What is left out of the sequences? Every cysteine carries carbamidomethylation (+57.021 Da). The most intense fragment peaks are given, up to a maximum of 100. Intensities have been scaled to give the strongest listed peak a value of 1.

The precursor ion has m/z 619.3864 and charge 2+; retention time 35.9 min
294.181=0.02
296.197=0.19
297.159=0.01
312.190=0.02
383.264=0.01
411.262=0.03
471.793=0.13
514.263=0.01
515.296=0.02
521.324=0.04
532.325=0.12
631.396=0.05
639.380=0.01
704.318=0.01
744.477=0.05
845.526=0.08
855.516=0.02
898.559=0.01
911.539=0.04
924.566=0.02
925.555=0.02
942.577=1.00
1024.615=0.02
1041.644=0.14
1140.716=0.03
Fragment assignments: 294.181 internal PTL-H2O, 296.197 b3, 312.190 internal PTL, 411.262 internal VPTL, 471.793 y8^2, 515.296 y4-NH3, 521.324 y9^2, 532.325 y4, 631.396 y5, 744.477 y6, 845.526 y7, 924.566 y8-H2O, 925.555 y8-NH3, 942.577 y8, 1024.615 y9-NH3, 1041.644 y9, 1140.716 y10
Possible peptides:
- PVVPTLVPLFR, very high, 99%
Mods: none; Formula: C61H100N14O13; Backbone bonds with an ion: 7 of 10; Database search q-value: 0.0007; Protein match: NADH-quinone oxidoreductase subunit C (nuoC, A0A4Y6CT84); Organism: Myxococcus xanthus; Measured neutral mass: 1236.758 Da

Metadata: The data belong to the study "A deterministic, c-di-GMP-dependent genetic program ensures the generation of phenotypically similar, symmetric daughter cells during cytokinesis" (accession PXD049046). The biological material was derived from Myxococcus xanthus. Recorded for this sample: material: cells; treatment: biotin 100 µM and cephalexin 35 µg/ml; time: 4 h; medium: 1% CTT liquid medium; extract: streptavidin enrichment of biotinylated proteins, on-bead tryptic digest. The peptides come from proteins digested with trypsin. Instrument: Orbitrap Exploris 480; fragmentation: HCD.